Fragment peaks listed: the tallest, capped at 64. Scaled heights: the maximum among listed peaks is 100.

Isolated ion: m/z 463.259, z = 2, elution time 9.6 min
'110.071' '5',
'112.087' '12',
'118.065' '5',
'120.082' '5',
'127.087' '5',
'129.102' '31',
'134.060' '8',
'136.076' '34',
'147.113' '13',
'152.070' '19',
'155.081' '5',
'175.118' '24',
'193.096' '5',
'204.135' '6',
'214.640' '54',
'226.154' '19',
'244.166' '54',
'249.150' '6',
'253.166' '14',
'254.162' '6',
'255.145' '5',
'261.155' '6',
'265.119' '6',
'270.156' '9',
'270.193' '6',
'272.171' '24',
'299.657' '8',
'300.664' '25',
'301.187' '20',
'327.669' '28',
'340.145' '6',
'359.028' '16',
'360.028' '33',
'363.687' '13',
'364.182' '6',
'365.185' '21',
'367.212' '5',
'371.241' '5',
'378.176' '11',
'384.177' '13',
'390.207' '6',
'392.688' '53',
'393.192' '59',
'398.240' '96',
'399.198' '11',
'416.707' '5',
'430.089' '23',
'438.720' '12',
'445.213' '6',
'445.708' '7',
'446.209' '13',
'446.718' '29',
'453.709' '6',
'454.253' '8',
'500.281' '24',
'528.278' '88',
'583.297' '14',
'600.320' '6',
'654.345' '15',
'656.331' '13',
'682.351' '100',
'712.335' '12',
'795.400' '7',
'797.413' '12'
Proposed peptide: LREEPGPK
Posterior probability: 99%
Elemental formula: C40H68N12O13 | Cleavages seen: 5 of 7 | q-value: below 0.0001 | From protein: COP1-interacting protein 7 (AXG93_3544s1010, A0A176VPS5) | Position in protein: 1173-1180 | Species: Marchantia polymorpha | Precursor neutral mass: 924.503 Da | Order not fixed by the main ion series: L1-R2
Ion assignments:
112.087	Imm-R-NH3
129.102	y1-H2O
147.113	y1
226.154	y2-H2O
244.166	y2
253.166	b2-NH3
270.193	b2
301.187	y3
371.241	a3
390.207	b7(2+)
398.240	y4
454.253	prec-H2O(2+)
500.281	a4
528.278	b4
656.331	y6
682.351	b6
795.400	y7-NH3

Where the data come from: The sample analysed here came from Marchantia polymorpha. Conditions of this sample: run type: fraction series; material: thallus with rhizoids; pooled conditions: Tak-1, Tak-2, Mpfer-1, Mpmri-1; extract: strong cation exchange fractionation; fraction: SCX fraction 8. Digestion enzyme: trypsin. Acquired on Q Exactive Plus with HCD.